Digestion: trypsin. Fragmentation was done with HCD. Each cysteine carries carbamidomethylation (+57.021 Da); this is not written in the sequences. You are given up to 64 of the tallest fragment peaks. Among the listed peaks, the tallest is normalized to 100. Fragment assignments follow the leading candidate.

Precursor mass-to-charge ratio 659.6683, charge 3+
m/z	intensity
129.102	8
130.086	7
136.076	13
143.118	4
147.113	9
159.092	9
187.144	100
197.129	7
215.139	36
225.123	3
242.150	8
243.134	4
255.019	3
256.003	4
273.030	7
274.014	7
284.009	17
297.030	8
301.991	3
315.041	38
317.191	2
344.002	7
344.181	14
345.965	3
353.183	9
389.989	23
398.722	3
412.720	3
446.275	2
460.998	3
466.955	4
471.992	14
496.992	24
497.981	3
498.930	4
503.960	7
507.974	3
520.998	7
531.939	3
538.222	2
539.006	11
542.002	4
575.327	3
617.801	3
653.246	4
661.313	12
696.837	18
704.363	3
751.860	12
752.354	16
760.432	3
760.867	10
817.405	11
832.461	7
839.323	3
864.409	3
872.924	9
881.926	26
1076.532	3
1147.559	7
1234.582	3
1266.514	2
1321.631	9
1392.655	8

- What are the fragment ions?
  y1+ +K (147.11); y3+ +WI (446.28); y4+ +E (575.33); y5+ +E (704.36); y6+ +K (832.46); y8+ +Q(+0.98)D (1076.53); y9+ +A (1147.56); y10+ +S (1234.58); y10++ (617.80); y11+ +S (1321.63); y11++ (661.31); y12+ +A (1392.66); y12++ (696.84); y13++ +Q (760.87); y14++ +L (817.41); y15++ +E (881.93); b2+ +TL (215.14); b3+ +E (344.18); y1-H2O+ (129.10); y1-NH3+ (130.09); y13-H2O++ (751.86); y13-NH3++ (752.35); y15-H2O++ (872.92); b2-H2O+ (197.13); a2+ (187.14); int. LE-H2O (225.12); int. LQ (242.15); int. LE (243.13); immonium W (159.09)

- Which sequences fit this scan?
  TLELQASSAQ(+0.98)DKEEWIK (confidence 99%)

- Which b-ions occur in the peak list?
  b2 and b3.